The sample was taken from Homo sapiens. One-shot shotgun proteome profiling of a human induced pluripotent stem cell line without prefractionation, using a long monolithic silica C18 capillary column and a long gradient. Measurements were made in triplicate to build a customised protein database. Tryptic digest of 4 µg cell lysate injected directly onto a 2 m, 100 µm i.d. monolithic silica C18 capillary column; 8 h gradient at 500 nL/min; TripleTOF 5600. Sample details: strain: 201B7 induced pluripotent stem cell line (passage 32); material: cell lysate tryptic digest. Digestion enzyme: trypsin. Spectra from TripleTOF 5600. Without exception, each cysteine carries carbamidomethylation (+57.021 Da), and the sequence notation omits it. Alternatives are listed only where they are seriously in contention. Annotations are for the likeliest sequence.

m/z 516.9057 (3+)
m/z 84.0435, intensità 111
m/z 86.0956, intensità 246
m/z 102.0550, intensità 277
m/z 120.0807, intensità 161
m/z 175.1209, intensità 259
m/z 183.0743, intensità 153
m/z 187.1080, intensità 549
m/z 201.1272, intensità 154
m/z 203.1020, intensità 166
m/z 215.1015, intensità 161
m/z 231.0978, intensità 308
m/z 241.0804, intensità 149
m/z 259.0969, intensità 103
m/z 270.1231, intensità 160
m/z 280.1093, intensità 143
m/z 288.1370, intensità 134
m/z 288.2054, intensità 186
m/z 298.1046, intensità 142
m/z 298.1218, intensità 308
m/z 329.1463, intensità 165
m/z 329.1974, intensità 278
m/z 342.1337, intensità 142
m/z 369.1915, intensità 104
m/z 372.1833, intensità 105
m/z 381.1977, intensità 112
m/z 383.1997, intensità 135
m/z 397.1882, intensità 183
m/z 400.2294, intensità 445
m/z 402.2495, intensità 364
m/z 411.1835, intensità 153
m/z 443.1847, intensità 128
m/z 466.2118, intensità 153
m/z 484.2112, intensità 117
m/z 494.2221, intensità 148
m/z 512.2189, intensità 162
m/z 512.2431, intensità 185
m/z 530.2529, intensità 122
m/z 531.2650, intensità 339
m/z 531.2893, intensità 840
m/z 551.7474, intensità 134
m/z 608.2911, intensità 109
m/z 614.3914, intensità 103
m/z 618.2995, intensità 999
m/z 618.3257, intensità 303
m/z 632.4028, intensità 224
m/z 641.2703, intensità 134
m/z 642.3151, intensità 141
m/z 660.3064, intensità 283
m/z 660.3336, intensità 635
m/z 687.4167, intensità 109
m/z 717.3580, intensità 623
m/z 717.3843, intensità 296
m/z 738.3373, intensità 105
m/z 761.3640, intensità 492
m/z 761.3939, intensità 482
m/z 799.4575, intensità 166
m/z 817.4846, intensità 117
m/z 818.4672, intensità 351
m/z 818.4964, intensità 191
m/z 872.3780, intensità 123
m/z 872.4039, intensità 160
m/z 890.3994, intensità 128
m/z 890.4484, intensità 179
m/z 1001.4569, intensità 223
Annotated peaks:
  175.1209 y1 +R
  288.2054 y2 +L
  402.2495 y3 +N
  531.2893 y4 +E
  660.3336 y5 +E
  761.3939 y6 +T
  381.1977 y6++
  530.2529 b5
  642.3151 y5-H2O
  372.1833 y6-H2O++
  872.4039 y7-H2O
  1001.4569 y8-H2O
  551.7474 y9-H2O++
  608.2911 y10-H2O++
  183.0743 b2-H2O
  298.1046 b3-H2O
  411.1835 b4-H2O
  512.2431 b5-H2O
  641.2703 b6-H2O
  102.0550 a1
  86.0956 L/I immonium
Interpretation: EADLTEETEENLR
Certainty: almost certain, 99%
Error: +0.1 ppm
Explained intensity: 34%
Cleavages seen: 7 of 12
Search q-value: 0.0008
Protein match: LINE-1 type transposase domain-containing protein 1 (L1TD1, Q5T7N2)
Location: 606-618
Taxon: Homo sapiens
Order taken from the database: E1-T5